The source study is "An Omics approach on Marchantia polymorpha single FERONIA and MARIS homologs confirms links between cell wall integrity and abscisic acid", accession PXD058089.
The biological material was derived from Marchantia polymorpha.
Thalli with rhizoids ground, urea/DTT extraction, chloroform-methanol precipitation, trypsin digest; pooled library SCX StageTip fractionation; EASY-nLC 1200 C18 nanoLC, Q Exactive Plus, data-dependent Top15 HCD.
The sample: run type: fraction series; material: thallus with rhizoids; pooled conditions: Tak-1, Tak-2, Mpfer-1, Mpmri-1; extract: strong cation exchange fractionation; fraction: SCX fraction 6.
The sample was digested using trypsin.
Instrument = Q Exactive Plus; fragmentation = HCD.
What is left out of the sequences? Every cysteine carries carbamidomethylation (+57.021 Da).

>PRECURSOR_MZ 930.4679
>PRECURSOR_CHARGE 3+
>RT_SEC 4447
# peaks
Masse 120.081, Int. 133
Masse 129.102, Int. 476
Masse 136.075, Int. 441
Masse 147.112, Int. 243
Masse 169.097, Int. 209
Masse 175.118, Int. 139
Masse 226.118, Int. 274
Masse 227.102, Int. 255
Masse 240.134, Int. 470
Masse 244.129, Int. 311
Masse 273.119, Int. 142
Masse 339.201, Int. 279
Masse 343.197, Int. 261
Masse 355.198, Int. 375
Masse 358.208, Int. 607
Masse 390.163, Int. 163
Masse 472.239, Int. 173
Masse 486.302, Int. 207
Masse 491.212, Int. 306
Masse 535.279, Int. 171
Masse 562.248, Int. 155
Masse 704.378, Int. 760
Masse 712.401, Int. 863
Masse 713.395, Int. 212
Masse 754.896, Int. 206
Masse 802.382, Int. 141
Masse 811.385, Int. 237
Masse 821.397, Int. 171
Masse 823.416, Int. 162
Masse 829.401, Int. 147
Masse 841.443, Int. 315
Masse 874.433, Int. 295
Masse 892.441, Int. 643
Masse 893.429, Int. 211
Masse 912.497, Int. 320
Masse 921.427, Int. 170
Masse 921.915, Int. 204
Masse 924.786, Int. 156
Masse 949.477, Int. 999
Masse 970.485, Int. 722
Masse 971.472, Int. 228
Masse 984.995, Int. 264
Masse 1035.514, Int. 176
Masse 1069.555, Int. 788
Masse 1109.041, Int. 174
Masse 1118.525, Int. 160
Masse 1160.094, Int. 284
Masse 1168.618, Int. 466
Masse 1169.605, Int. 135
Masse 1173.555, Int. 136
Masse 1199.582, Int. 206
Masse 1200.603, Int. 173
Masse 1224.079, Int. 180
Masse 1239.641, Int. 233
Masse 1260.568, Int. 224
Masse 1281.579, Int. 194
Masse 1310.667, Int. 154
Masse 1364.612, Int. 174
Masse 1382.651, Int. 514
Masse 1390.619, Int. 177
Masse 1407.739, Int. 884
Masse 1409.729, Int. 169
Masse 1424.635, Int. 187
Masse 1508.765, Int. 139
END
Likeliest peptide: DKVETFTAPEYTPAAVVEEPEKPNK (firm, 99%)
Modifications: none
Calculated monoisotopic mass: 2788.3807 Da
Bonds covered: 19 of 24
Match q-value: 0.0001
Identified fragments:
ion	m/z
y1	147.112
y3	358.208
y4	486.302
y6	712.401
y7	841.443
y8	970.485
y9	1069.555
y9^2	535.279
y10	1168.618
y11	1239.641
y13	1407.739
y13^2	704.378
y14^2	754.896
y17^2	949.477
y18^2	984.995
y19^2	1035.514
y20^2	1109.041
y22^2	1224.079
b2	244.129
b3	343.197
b4	472.239
b7	821.397
b8	892.441
b10	1118.525
b11	1281.579
b12	1382.651
b15^2	811.385
y1-H2O	129.102
y7-H2O	823.416
b2-H2O	226.118
b2-NH3	227.102
b8-H2O	874.433
b9-H2O	971.472
b12-H2O	1364.612
b15-H2O^2	802.382
p-NH3^3	924.786
int(AP)	169.097
int(PAA)	240.134
int(PAAV)	339.201
int(PEK)	355.198
int(PEY)	390.163
int(PEYT)	491.212
F immonium	120.081
Y immonium	136.075